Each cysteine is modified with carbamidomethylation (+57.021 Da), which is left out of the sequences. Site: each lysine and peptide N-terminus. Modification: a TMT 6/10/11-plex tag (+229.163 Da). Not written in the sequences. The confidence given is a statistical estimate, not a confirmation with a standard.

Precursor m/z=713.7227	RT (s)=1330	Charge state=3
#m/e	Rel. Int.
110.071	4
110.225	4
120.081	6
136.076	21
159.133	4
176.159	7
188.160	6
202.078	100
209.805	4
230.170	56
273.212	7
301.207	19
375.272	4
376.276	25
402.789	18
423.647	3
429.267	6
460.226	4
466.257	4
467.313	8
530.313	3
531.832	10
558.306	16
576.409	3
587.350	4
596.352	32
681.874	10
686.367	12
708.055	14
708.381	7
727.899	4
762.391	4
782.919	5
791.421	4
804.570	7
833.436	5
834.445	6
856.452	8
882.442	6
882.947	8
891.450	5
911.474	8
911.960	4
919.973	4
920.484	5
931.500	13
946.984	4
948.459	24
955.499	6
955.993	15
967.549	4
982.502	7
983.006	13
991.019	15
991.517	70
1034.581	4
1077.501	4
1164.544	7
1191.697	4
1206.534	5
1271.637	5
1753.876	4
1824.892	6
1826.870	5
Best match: AQEQFDEEEAKK
Probability: 0.99
Molecular formula: C85[13C]12H154N19[15N]3O31; Calculated mass: 2138.1464 Da; Precursor error: -0.1 ppm; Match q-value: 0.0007; Order taken from the database: A10-K11
Peak annotations: 376.276 y(1), 804.570 y(3), 402.789 y(3)^2, 467.313 y(4)^2, 531.832 y(5)^2, 1191.697 y(6), 596.352 y(6)^2, 791.421 y(9)^2, 919.973 y(11)^2, 301.207 b(1), 429.267 b(2), 558.306 b(3), 686.367 b(4), 833.436 b(5), 948.459 b(6), 1077.501 b(7), 1206.534 b(8), 882.442 b(11)^2, 587.350 y(6)-H2O^2, 782.919 y(9)-NH3^2, 911.474 y(11)-NH3^2, 273.212 a(1), 530.313 a(3), 708.055 prec-NH3^3, 120.081 immonium F, 230.170 intact tag, 882.947 b(11)^2 13C

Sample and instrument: Species of origin: Chryseobacterium sp. P567. Experimental condition: strain: WX1; material: cells; time: 24 h; medium: doxycycline degradation medium. The digestion used trypsin. How were the spectra acquired? On Orbitrap Exploris 480, using HCD.